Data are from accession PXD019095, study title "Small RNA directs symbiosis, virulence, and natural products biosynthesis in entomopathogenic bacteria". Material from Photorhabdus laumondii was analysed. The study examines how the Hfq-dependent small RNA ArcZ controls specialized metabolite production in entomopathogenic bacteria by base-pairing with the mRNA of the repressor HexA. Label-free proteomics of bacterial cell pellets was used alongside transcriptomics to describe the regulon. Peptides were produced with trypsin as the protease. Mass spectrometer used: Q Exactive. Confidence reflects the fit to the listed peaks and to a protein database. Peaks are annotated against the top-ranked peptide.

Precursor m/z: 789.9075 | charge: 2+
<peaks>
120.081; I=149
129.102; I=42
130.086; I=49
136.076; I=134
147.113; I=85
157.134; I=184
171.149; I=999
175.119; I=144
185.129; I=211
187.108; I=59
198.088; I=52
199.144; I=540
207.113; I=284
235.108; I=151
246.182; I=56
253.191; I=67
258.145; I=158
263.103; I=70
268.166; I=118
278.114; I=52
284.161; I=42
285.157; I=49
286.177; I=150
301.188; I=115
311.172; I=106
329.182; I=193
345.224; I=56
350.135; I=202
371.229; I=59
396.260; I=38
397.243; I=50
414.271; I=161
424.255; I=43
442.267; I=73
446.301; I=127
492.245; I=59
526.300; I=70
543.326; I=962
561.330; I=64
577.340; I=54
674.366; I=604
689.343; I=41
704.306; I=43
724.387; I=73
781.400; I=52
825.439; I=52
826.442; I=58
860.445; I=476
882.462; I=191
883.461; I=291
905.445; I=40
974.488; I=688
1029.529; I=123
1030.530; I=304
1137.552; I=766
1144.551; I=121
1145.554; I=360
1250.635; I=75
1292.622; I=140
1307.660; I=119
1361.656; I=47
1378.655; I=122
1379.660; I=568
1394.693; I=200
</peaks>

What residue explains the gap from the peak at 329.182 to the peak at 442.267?
The gap amounts to 113.085; the matching residue is leucine or isoleucine (L/I) at residue mass 113.084.

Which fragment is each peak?
175.119  y1 +R
345.224  y3 +GI
543.326  y5 +PT
674.366  y6 +M
860.445  y7 +W
974.488  y8 +N
1137.552  y9 +Y
1250.635  y10 +L
1307.660  y11 +G
1394.693  y12 +S
185.129  b2 +LA
329.182  b4 +SG
442.267  b5 +L
905.445  b8 +YNW
526.300  y5-NH3
311.172  b4-H2O
424.255  b5-H2O
157.134  a2
301.188  a4
414.271  a5
781.400  p-NH3++
258.145  SGL internal
278.114  YN internal
136.076  immonium Y

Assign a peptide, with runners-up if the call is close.
LASGLYNWMPTGIR
Probability correct: 99%

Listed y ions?
y1, y3, y5, y6, y7, y8, y9, y10, y11 and y12.

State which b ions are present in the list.
b2, b4, b5 and b8.